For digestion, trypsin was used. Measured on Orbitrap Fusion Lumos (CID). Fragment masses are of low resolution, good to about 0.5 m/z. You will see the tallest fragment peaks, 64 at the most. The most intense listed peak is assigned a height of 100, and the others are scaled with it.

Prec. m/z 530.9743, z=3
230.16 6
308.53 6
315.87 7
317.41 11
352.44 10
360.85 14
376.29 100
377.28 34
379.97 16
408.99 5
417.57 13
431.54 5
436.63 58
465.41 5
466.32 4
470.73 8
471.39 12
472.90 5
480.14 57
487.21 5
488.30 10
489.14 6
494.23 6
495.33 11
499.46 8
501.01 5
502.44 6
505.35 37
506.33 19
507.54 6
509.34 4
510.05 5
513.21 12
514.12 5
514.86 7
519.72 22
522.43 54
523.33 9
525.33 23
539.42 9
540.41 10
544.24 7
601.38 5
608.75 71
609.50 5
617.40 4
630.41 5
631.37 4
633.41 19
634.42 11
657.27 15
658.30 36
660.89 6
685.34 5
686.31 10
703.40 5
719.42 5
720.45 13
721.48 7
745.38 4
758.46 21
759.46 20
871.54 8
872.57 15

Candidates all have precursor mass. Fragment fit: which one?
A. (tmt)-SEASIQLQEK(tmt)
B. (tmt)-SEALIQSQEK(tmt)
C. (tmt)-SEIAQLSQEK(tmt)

Answer C: (tmt)-SEIAQLSQEK(tmt). Matched b and y fragment ions: 5 for A, 8 for B and 10 for C.

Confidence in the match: 99%
Explained peaks:
- y1 +K(tmt), 376.29
- y2 +E, 505.35
- y3 +Q, 633.41
- y4 +S, 720.45
- y4(2+), 360.85
- y5(2+) +L, 417.57
- b4, 630.41
- b5 +Q, 758.46
- b5(2+), 379.97
- b6 +L, 871.54
- b6(2+), 436.63
- b7(2+) +S, 480.14
- b9(2+) +QE, 608.75
- y2-17, 488.30
- y4-17, 703.40
- y3(2+) or b1, 317.41
- p-18(3+), 525.33
- y1 M+1, 377.28
- y4 M+1, 721.48